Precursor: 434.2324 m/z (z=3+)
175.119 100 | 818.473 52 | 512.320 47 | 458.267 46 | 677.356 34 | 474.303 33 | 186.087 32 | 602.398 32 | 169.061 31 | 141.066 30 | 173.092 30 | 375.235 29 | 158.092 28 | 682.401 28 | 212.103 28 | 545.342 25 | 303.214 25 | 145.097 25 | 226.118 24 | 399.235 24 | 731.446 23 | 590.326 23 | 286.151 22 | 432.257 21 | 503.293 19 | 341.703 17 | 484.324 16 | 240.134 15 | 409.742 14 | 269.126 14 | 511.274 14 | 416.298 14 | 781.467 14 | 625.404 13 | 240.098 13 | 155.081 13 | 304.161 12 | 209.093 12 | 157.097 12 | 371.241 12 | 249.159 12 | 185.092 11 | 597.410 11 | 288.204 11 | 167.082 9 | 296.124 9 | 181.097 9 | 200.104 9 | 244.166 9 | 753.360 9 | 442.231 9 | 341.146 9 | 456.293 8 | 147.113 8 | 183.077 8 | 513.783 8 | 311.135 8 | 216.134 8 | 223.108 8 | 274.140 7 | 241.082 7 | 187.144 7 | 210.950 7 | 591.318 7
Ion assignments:
  175.119 y1
  818.473 y7
  458.267 y8 2+
  474.303 y4
  186.087 b2
  602.398 y5
  169.061 b2-NH3
  375.235 y3
  158.092 a2
  731.446 y6
  409.742 y7 2+
  240.098 b3-NH3
  288.204 y2
  442.231 int(PSEK)
  456.293 y4-H2O
  513.783 y9-H2O 2+
Proposed peptide: ANAEPSEKVSLR (confident)
Calculated monoisotopic mass: 1299.6783 Da
Precursor mass error: -2.2 ppm
Bonds covered: 9 of 11
Source protein: CD109 antigen (CD109, A0A3Q2H3X2)
Residues: 641-652
Likely interfering peptide: ERILLSSAKER (3+, m/z 434.59): b2 286.151, y2 304.161, b3 399.235, y3 432.257, y4 503.293, b4 512.320, y5 590.326, b5 625.404, y6 677.356

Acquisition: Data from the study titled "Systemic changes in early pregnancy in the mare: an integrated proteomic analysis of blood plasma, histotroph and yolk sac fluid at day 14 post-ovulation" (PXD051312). Origin (species): Equus caballus. Proteins were subjected to digestion with trypsin. Fragmentation: HCD.